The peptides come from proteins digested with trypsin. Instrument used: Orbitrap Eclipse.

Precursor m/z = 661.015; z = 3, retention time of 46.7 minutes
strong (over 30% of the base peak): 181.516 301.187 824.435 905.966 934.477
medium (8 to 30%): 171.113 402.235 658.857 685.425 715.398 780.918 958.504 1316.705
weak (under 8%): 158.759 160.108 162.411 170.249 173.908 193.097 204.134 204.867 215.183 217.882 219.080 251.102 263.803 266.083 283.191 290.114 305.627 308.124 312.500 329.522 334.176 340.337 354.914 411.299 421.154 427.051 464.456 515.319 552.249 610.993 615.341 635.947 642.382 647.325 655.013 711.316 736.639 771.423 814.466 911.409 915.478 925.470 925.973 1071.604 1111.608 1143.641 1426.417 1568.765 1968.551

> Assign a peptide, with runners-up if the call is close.
1) IGYSMISSAEKEGLITPGK - very strong, 99%

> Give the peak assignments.
  171.11 b2
  204.13 y2
  219.08 internal-SM
  251.10 internal-YS
  290.11 internal-GYS-H2O
  301.19 y3
  308.12 internal-GYS
  334.18 b3
  402.24 y4
  515.32 y5
  552.25 b5
  615.34 y12++
  647.33 b6-H2O
  655.01 parent-H2O+++
  658.86 y13++
  685.43 y7
  715.40 y14++
  780.92 y15++
  814.47 y8
  824.44 y16++
  905.97 y17++
  925.47 y18-H2O++
  925.97 y18-H2O++ isotope
  934.48 y18++
  1071.60 y10
  1316.71 y13

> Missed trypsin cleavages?
Yes; the enzyme missed 1, after K11.

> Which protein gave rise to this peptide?
Cysteine synthase (CHLRE_16g685550v5, A8ISA9), residues 84 to 102; number of other genes with the same peptide: 1.

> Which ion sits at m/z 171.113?
You are looking at b2 at m/z 171.113, which corresponds to the first 2 residues (IG), charge 1+.

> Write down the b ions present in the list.
b2, b3 and b5.